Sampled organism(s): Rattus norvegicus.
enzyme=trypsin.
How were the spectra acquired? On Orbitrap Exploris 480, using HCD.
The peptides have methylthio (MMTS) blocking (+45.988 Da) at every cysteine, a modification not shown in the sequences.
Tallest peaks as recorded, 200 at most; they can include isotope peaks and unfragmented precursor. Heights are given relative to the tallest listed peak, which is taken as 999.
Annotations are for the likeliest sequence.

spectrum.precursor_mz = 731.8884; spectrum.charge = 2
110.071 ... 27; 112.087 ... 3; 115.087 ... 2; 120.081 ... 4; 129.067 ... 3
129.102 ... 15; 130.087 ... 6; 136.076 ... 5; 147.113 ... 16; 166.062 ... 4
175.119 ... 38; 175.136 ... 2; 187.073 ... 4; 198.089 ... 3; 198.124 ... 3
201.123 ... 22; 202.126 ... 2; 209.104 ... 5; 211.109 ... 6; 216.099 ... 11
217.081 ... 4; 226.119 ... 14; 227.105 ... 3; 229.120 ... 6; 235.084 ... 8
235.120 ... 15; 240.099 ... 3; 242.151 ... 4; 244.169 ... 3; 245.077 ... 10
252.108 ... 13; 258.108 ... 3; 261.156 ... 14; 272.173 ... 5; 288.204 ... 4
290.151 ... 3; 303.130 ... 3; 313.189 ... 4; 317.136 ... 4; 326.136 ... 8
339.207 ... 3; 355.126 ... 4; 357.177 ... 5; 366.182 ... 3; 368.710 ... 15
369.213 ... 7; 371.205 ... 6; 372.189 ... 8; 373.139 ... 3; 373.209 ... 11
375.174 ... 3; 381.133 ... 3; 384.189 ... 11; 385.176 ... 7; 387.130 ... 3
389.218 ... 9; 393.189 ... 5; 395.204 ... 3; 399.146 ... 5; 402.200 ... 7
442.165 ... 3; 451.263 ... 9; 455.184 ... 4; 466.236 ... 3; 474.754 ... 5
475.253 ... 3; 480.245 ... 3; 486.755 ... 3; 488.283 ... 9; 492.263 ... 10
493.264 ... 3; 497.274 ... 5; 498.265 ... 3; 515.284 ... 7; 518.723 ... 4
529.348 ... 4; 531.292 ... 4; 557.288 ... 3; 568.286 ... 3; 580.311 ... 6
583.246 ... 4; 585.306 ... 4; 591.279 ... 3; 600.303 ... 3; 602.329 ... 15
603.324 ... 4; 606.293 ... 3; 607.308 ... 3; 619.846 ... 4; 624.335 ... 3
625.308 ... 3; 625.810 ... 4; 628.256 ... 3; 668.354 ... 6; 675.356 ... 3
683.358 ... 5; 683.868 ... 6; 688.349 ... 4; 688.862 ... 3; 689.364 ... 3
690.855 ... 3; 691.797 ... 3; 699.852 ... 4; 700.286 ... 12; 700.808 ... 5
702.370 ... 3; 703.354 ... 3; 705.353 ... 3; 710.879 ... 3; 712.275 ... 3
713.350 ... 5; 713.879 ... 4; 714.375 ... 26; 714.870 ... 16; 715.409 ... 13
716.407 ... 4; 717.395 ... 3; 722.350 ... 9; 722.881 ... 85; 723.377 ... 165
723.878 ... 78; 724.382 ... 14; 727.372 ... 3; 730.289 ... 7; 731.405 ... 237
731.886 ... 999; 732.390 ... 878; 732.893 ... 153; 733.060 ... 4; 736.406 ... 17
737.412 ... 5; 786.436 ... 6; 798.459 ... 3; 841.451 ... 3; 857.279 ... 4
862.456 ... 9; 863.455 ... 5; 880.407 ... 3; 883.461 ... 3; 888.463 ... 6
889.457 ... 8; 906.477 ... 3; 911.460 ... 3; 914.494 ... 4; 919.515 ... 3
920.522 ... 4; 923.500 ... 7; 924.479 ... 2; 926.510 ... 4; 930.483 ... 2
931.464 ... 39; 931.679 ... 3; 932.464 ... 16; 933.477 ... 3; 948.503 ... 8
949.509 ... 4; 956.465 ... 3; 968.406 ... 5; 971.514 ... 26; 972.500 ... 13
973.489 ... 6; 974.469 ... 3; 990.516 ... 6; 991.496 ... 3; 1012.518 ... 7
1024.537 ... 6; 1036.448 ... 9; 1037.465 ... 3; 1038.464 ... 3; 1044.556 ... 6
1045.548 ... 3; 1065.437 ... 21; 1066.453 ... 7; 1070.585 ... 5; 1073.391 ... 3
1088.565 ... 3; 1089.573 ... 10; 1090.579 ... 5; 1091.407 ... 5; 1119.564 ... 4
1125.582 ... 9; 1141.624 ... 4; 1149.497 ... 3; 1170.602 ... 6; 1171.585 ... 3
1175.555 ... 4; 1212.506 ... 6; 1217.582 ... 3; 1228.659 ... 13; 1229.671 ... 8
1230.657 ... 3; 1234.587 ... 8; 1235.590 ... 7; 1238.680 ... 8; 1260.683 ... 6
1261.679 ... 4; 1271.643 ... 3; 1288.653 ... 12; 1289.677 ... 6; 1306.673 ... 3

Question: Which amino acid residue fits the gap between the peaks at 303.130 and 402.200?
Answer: The separation is 99.070, consistent with valine (V) at residue mass 99.068.

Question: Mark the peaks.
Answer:
y1: 175.12
y2: 288.20
y3: 451.26
y4: 580.31
y5: 736.41
y7: 948.50
y7++: 474.75
y8++: 531.29
y10++: 624.34
b2: 216.10
b3: 303.13
b4: 402.20
b5: 515.28
b7: 727.37
b8: 883.46
b9: 1012.52
b10: 1175.56
b11: 1288.65
y7-H2O: 930.48
y7-NH3: 931.46
y7-NH3++: 466.24
y8-NH3: 1044.56
y10-NH3: 1230.66
b2-H2O: 198.09
b4-H2O: 384.19
b4-NH3: 385.18
b5-H2O: 497.27
b5-NH3: 498.27
b11-NH3: 1271.64
parent-H2O++: 722.88
parent-NH3++: 723.38
parent++: 731.89
imm R-NH3: 112.09
imm Y: 136.08
y7++ iso1: 475.25
parent-NH3++ iso1: 723.88
parent-NH3++ iso2: 724.38
parent++ iso1: 732.39
parent++ iso2: 732.89
y5 iso1: 737.41
y7-NH3 iso1: 932.46
y7 iso1: 949.51

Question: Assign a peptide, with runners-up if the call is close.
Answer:
1. QSSVIPDREYLR	0.99
Further peaks fit a co-eluting peptide: EVDEQM[+15.9949]LNVQNK [z=2] - y1 147.11, b2 229.12, y2 261.16, y3 389.22, y4 488.28, y5 602.33, y6 715.41